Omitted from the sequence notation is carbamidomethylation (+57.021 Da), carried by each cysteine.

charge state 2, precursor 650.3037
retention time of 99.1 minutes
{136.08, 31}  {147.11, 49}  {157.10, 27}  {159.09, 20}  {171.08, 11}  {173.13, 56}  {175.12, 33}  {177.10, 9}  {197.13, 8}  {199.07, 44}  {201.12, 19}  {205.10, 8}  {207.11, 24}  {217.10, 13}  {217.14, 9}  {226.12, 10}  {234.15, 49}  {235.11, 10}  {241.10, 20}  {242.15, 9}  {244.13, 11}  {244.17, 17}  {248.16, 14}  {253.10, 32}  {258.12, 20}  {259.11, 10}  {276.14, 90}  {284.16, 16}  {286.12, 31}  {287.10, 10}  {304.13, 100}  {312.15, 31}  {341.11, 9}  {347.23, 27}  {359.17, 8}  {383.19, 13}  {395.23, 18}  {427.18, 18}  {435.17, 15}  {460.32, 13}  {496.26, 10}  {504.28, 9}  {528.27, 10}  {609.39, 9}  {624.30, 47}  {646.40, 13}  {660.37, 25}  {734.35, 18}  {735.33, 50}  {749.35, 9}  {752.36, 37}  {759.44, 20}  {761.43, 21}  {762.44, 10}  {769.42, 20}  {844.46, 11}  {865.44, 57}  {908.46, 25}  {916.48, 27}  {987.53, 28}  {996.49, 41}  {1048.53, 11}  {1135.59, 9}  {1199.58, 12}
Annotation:
y1	147.11
y2	248.16
y3	395.23
y6	624.30
y7	752.36
y8	865.44
y9	996.49
b2	304.13
b3	435.17
y7-H2O	734.35
y7-NH3	735.33
b2-H2O	286.12
a2	276.14
Candidate peptides:
#1 [+42.0106]-NFMIQGGDFTK: medium
Neutral mass: 1298.593 Da

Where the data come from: The sample was prepared from Bombyx mori. Sample details: material: whole animal; time: pupa, day 3 post-pupation; stage: pupa. Peptides were produced with trypsin as the protease. Mass spectrometer: Orbitrap Exploris 480. Fragmentation method: HCD.